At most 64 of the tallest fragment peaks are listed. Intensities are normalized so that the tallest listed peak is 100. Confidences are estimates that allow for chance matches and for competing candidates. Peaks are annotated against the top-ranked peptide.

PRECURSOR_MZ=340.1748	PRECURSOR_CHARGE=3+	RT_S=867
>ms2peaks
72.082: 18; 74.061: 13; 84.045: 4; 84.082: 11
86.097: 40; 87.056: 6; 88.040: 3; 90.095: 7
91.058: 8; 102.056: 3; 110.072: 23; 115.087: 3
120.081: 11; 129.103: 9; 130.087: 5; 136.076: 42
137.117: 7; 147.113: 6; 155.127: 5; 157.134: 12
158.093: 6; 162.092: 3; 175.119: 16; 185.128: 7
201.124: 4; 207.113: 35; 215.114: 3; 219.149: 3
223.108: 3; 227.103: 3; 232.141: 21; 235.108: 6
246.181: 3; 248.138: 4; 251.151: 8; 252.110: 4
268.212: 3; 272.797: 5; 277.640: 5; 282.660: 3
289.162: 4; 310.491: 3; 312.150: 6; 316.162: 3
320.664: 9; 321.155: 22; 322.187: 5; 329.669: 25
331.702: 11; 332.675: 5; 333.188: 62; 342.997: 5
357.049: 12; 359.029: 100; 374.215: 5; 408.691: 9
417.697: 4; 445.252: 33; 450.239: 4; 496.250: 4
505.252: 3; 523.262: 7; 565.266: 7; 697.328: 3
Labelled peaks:
mz,ion
175.12,y1 +R
232.14,y2 +G
333.19,y3 +T
496.25,y4 +Y
697.33,y6 +NS
417.70,y7^2 +H
185.13,b2 +AL
322.19,b3 +H
523.26,b5 +NS
158.09,y1-NH3
215.11,y2-NH3
316.16,y3-NH3
408.69,y7-H2O^2
505.25,b5-H2O
157.13,a2
74.06,imm(T)
86.10,imm(L/I)
87.06,imm(N)
110.07,imm(H)
136.08,imm(Y)
Hits:
1. ALHNSYTGR - 99%
Modifications: none | Calculated mass: 1017.4992 Da | Bond coverage: 6 of 8 | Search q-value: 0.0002 | Precursor neutral mass: 1017.503 Da

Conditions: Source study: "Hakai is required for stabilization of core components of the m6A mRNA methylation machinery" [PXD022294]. Organism of origin: Drosophila melanogaster. Sample conditions: strain: S2R+; material: cells; silac mix: Hakai knockdown (heavy) vs lacZ control knockdown (light), forward. The protein sample was treated with trypsin for digestion. Instrument: Q Exactive Plus; fragmentation: HCD.